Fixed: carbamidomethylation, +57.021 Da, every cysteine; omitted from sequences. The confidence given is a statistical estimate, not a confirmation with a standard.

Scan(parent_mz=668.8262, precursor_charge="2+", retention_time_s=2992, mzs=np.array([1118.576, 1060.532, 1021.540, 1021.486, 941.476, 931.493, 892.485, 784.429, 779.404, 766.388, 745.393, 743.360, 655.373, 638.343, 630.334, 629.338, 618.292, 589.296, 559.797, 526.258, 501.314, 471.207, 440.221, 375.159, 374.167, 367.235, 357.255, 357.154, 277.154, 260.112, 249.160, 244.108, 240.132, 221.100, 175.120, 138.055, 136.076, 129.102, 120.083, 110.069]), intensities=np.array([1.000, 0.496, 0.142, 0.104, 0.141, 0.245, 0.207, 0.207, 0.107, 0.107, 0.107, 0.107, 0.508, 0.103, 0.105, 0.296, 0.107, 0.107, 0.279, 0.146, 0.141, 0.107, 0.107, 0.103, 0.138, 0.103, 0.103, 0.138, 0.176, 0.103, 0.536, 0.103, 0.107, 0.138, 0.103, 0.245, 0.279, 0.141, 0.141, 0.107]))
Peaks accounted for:
175.120  y1
501.314  y4
779.404  y6
892.485  y7
1021.540  y8
1118.576  y9
559.797  y9++
136.076  Y immonium
What it could be:
- AM(ox)PELYDLVNR, 90%
Modifications: oxidation on M2
Elemental formula: C58H93N15O19S
Calculated monoisotopic mass: 1335.6493 Da
Precursor error: -8.6 ppm
Bonds covered: 6 of 10
Precursor neutral mass: 1335.638 Da
Order taken from the database: A1-M2, Y6-D7, L8-N10

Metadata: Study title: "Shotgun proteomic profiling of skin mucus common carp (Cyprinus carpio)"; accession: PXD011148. Sample species: Cyprinus carpio. Digested with trypsin. These spectra were measured on TripleTOF 5600.